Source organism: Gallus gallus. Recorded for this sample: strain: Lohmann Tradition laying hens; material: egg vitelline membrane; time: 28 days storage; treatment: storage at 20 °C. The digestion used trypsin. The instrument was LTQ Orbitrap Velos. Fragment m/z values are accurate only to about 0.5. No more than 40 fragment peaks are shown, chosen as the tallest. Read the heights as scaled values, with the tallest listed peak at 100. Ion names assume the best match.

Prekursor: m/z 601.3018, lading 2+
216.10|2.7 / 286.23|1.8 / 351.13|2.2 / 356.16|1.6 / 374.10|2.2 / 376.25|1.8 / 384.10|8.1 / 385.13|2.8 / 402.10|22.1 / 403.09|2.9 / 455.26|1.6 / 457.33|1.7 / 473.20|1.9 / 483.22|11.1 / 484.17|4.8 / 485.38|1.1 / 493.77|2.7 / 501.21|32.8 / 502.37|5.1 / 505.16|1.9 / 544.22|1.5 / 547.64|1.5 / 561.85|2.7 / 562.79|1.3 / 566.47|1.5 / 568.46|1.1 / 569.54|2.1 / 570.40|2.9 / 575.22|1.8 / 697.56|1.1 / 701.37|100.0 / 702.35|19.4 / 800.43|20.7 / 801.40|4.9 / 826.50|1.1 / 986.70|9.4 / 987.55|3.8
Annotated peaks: nothing assigned
Interpretation: unidentified
Neutral mass: 1200.589 Da